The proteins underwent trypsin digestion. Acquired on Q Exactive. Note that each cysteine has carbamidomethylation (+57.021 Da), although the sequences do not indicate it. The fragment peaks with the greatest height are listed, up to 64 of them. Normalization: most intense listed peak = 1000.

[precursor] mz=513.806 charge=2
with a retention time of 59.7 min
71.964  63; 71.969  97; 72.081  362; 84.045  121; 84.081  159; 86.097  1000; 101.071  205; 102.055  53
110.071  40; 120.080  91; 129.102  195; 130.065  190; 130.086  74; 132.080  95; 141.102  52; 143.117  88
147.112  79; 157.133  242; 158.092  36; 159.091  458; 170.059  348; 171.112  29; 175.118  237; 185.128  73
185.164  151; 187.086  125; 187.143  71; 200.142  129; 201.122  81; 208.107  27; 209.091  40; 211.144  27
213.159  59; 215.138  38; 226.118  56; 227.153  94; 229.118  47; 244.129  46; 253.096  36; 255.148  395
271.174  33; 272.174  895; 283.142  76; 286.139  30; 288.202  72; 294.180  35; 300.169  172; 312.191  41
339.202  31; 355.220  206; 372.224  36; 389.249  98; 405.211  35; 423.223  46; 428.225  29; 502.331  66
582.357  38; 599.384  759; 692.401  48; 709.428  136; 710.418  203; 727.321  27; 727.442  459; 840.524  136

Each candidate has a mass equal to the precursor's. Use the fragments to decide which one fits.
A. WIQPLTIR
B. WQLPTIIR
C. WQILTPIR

Answer: A

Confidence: very high, 99%
Peaks accounted for: [(86.097, "imm(L/I)"), (272.174, "a2"), (599.384, "y5"), (727.442, "y6"), (159.091, "imm(W)"), (175.118, "y1"), (355.220, "y6-18^2+"), (101.071, "imm(Q)"), (710.418, "y6-17"), (300.169, "b2"), (709.428, "y6-18"), (840.524, "y7"), (84.045, "imm(Q-17)"), (389.249, "y3"), (288.202, "y2"), (187.143, "int. LT-28"), (502.331, "y4"), (226.118, "int. QP"), (312.191, "int. PLT"), (582.357, "y5-17"), (215.138, "int. LT"), (158.092, "y1-17"), (372.224, "y3-17"), (294.180, "int. PLT-18"), (271.174, "y2-17"), (339.202, "int. IQP"), (428.225, "b3"), (211.144, "int. PL")]